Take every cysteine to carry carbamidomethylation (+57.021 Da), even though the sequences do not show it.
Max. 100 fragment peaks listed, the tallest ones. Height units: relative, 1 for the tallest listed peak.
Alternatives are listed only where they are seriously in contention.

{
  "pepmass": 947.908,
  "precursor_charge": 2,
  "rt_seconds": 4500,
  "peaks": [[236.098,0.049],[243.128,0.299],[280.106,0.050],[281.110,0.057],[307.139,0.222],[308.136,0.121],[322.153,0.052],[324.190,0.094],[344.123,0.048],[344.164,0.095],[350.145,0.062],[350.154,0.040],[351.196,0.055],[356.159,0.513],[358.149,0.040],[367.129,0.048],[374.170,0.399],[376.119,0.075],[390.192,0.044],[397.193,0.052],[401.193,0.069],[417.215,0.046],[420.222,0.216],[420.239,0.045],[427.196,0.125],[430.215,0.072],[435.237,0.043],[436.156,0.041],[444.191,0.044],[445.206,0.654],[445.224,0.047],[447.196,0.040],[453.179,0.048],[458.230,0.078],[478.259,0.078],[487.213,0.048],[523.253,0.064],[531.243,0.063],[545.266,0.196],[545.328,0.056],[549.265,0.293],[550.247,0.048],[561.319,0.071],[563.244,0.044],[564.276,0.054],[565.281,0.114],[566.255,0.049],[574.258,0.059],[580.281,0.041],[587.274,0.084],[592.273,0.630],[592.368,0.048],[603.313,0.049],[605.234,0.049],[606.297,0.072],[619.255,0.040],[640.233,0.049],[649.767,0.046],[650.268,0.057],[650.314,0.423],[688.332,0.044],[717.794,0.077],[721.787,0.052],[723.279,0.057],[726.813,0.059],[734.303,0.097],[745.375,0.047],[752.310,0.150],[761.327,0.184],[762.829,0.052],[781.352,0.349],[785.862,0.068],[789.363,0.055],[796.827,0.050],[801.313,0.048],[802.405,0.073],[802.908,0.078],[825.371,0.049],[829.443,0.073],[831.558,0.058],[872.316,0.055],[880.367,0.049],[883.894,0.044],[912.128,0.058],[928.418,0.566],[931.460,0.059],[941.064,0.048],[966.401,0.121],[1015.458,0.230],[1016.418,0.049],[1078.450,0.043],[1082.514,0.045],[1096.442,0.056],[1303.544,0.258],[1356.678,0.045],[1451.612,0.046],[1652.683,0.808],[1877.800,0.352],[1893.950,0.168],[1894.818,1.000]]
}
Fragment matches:
  307.139 y2+
  420.222 y3+
  549.265 y4+
  650.314 y5+
  781.352 y6+
  928.418 y7+
  1015.458 y8+
  1303.544 y10+
  761.327 y12++
  1652.683 y13+
  243.128 b2+
  374.170 b3+
  445.206 b4+
  592.273 b5+
  752.310 b6+
  880.367 b7+
  563.244 y9-H2O++
  356.159 b3-H2O+
  427.196 b4-H2O+
  574.258 b5-H2O+
  734.303 b6-H2O+
  1096.442 b9-H2O+
  417.215 a4+
  564.276 a5+
Candidate sequences:
* EIMAFCQSFMTELCK - confident, 99%
Molecular formula: C81H127N19O25S4
Bond coverage: 12 of 14
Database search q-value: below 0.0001
Neutral mass: 1893.801 Da
Residues the ladder does not order: E1-I2, C14-K15

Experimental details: The protease used was trypsin.